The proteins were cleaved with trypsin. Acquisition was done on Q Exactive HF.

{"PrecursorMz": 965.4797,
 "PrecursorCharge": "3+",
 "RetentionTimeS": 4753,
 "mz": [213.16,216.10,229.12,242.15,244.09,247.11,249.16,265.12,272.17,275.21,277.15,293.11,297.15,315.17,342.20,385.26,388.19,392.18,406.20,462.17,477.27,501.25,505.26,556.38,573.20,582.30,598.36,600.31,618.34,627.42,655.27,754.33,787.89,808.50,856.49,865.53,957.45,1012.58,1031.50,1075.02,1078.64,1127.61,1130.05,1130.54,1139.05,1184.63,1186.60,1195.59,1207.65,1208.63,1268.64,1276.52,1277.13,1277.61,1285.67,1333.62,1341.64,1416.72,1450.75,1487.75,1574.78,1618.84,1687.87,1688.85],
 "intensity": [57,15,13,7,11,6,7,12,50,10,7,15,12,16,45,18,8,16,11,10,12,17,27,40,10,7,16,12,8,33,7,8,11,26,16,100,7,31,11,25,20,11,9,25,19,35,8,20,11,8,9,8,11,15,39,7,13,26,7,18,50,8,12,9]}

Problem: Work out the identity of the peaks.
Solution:
- 275.21: y2 +KK
- 556.38: y5 +PAL
- 627.42: y6 +A
- 856.49: y8 +ND
- 1012.58: y10 +GV
- 1127.61: y11 +D
- 1184.63: y12 +G
- 1285.67: y13 +T
- 1416.72: y14 +M
- 1487.75: y15 +A
- 1574.78: y16 +S
- 787.89: y16++
- 1687.87: y17 +I
- 1031.50: y20++ +MNE
- 1075.02: y21++ +S
- 1139.05: y22++ +Q
- 1195.59: y23++ +L
- 1341.64: y25++ +EY
- 213.16: b2 +IV
- 342.20: b3 +E
- 505.26: b4 +Y
- 618.34: b5 +L
- 1268.64: y13-NH3
- 1130.54: y22-NH3++
- 477.27: a4
- 229.12: int VE
- 242.15: int LQ
- 244.09: int NE
- 249.16: int YL-CO
- 265.12: int EY-CO
- 277.15: int YL
- 293.11: int EY
- 388.19: int EYL-H2O
- 392.18: int VEY
- 406.20: int EYL
- 462.17: int SMNE

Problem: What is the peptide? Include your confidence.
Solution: IVEYLQSMNEISAMTGDGVNDAPALKK
Estimated confidence: near certain, 99%
Probably co-isolated: NTVWVSC[Carbamidomethyl]EGENPADQENVGPINVIPR, charge 3, m/z 965.46; its peaks: b2 216.10, y2 272.17, b3 315.17, y3 385.26, b4 501.25, y5 598.36, b5 600.31, y7 808.50, y8 865.53, y10 1078.64, b11 1276.52